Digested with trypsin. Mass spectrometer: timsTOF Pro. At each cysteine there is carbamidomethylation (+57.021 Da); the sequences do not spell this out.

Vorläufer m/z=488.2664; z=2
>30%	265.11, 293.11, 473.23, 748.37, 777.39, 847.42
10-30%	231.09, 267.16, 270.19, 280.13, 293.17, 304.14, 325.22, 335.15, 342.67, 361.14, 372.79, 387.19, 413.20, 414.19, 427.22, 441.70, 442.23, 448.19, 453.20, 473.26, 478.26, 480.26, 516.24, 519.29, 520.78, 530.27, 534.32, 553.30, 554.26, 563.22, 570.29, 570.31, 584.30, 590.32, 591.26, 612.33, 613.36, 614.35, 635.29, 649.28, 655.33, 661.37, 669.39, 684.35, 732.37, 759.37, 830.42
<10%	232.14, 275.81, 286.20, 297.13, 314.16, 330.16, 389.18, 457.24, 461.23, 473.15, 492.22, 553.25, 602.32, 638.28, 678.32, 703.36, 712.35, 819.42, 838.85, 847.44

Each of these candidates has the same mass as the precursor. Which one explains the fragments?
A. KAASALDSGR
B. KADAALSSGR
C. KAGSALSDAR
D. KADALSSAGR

Option B. Tally of matched b and y ions: 2 for A, 6 for B, 1 for C and 4 for D.

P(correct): 99%
Fragment ions:
- 232.14: y2+
- 389.18: y4-NH3+
- 457.24: b5+
- 519.29: y5+
- 553.30: b6-NH3+
- 590.32: y6+
- 661.37: y7+
- 759.37: y8-NH3+
- 847.42: y9+